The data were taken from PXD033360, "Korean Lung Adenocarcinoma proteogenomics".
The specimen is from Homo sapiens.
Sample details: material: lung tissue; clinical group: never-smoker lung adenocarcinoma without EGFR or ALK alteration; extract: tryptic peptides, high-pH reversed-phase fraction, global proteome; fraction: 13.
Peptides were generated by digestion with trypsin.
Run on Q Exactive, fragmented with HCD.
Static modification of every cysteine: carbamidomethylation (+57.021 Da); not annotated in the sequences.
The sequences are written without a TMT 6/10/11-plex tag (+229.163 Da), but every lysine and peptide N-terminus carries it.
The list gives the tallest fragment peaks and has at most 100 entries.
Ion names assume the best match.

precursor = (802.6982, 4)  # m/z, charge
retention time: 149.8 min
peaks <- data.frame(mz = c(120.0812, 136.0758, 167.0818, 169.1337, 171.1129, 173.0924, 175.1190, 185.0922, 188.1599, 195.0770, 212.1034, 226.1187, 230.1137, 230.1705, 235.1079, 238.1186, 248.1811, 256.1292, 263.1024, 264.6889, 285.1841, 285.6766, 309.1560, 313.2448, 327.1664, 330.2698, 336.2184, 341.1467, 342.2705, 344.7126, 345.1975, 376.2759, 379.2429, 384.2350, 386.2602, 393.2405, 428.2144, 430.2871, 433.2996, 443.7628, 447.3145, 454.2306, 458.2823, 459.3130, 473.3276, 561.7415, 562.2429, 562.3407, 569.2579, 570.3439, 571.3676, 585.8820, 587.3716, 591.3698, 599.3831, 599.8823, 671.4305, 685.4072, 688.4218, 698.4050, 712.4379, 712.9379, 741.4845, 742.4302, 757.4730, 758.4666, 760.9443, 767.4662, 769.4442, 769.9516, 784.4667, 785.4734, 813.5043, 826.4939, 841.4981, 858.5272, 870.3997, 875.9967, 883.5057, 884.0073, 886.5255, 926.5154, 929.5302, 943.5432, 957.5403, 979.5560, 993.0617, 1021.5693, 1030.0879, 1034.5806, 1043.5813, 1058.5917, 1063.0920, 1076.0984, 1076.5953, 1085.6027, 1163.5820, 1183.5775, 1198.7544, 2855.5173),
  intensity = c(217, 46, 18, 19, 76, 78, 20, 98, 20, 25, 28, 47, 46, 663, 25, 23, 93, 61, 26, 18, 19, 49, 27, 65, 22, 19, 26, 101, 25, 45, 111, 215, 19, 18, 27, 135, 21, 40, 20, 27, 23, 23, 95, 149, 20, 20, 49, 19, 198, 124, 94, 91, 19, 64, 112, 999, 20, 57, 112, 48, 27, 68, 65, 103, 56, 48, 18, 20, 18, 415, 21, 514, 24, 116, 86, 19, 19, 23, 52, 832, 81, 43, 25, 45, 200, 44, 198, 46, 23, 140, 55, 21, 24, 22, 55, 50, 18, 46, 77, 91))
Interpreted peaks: 599.8823: b(7)++ | 884.0073: b(12)++ | 230.1705: tag ion | 785.4734: y(5)-CH4SO | 769.9516: b(10)++ | 120.0812: Imm-F | 376.2759: y(1) | 957.5403: b(13)++ | 569.2579: int PQDID | 993.0617: b(14)++ | 459.3130: y(2)-CH4SO | 1034.5806: b(15)-H2O++ | 826.4939: b(11)++ | 688.4218: y(4)-CH4SO | 345.1975: b(1) | 742.4302: b(5) | 341.1467: int PQD | 458.2823: b(2) | 571.3676: b(3) | 841.4981: b(6) | 886.5255: y(6)-CH4SO | 173.0924: int AT | 1198.7544: b(7) | 591.3698: b(7)-NH3++ | 685.4072: b(4) | 1043.5813: b(15)++ | 1085.6027: b(16)-NH3++ | 698.4050: int KPQD | 226.1187: int PQ | 230.1137: int TQ | 430.2871: a(2) | 212.1034: int TQ-H2O | 712.4379: b(9)++ | 309.1560: int PTQ-H2O | 263.1024: int DF | 235.1079: int DF-CO | 813.5043: a(6) | 454.2306: int PQDI | 327.1664: int PTQ | 428.2144: int TPTQ | 587.3716: y(3)-CH4SO | 760.9443: b(10)-H2O++
First choice: DLLNGVKPQDIDFATTATPTQM[Oxidation]K
How sure: 90%
Mods: oxidation on M22
Molecular formula: C133[13C]12H238N31[15N]3O44S
Calculated mass: 3206.7466 Da
Cleavages seen: 15 of 22
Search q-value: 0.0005
Source protein: CCA tRNA nucleotidyltransferase 1, mitochondrial (TRNT1, Q96Q11)
Position in protein: 68-90
Measured neutral mass: 3206.764 Da